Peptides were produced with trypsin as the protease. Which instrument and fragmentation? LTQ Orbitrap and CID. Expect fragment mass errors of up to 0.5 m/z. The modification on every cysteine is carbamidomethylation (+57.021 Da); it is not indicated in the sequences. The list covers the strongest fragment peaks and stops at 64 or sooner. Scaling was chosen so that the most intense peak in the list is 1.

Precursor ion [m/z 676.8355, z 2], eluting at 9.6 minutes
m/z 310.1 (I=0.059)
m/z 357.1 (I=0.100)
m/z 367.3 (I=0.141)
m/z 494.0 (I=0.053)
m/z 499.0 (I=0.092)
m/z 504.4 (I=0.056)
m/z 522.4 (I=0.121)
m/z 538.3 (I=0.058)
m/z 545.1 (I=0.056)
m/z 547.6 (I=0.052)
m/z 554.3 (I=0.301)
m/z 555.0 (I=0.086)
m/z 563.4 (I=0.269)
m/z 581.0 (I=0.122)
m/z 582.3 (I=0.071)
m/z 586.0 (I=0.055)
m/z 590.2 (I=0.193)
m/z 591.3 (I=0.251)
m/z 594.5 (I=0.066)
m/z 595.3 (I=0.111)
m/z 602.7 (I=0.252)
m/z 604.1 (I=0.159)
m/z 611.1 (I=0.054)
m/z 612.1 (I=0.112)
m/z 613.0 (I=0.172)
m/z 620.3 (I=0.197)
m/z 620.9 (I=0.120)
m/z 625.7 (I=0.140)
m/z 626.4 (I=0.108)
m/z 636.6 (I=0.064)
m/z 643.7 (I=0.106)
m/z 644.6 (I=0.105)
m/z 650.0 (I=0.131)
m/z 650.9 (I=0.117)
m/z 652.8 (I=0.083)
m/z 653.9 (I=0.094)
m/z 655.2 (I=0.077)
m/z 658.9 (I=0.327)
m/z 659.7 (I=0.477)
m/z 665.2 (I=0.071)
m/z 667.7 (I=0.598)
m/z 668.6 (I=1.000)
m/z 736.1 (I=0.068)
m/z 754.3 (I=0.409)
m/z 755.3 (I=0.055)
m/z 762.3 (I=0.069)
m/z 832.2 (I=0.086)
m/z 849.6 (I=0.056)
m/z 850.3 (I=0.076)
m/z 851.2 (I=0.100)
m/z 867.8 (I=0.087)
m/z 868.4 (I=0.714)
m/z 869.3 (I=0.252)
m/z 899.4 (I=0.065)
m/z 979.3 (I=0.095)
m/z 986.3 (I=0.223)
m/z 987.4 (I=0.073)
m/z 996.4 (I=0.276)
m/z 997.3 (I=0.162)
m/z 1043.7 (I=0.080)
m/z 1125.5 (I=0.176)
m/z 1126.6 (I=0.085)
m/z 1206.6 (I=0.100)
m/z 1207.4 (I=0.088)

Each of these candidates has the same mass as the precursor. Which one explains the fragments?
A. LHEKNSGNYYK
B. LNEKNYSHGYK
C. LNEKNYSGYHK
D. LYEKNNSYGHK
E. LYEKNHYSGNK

The answer is B.

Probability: 0.99
Annotated peaks:
310.1	y2
357.1	b3
367.3	y3
499.0	y8 2+
504.4	y4
522.4	b9 2+
554.3	y9-H2O 2+
563.4	y9 2+
582.3	b5-NH3
591.3	y5
620.3	y10 2+
667.7	parent-H2O 2+
754.3	y6
755.3	y6 isotope
762.3	b6
849.6	b7
850.3	y7-H2O
868.4	y7
869.3	y7 isotope
986.3	b8
987.4	b8 isotope
996.4	y8
997.3	y8 isotope
1125.5	y9
1126.6	y9 isotope
1206.6	b10
1207.4	b10 isotope